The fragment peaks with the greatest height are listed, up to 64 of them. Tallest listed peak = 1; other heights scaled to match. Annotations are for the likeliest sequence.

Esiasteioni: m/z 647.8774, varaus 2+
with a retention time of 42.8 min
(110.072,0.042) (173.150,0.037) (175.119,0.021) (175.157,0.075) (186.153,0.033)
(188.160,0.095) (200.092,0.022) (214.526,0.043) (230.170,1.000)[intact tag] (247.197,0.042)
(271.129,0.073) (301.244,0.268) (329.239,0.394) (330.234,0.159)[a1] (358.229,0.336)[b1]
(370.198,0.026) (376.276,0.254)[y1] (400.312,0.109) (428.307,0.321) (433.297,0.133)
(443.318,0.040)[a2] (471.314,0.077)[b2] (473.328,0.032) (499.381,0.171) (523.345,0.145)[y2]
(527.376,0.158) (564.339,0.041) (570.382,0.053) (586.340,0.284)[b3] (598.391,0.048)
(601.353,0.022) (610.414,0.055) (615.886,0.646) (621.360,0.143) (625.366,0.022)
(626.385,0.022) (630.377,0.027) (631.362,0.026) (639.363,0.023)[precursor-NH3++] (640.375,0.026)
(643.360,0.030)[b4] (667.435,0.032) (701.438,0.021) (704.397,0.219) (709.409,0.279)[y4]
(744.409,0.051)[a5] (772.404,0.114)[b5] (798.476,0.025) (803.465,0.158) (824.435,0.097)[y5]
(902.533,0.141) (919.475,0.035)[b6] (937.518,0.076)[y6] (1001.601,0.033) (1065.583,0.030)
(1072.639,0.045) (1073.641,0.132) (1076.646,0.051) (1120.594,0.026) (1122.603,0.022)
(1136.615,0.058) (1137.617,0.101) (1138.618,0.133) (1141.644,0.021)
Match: (+229.16)-QIDGEFK(+229.16)
P(correct): 90%
Modifications: a TMT 6/10/11-plex tag on the N-terminus and a TMT 6/10/11-plex tag on K7
Precursor error: +5.2 ppm
Cleavages seen: 6 of 6
Precursor neutral mass: 1293.740 Da
Order not fixed by the main ion series: none

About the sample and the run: Digested with trypsin.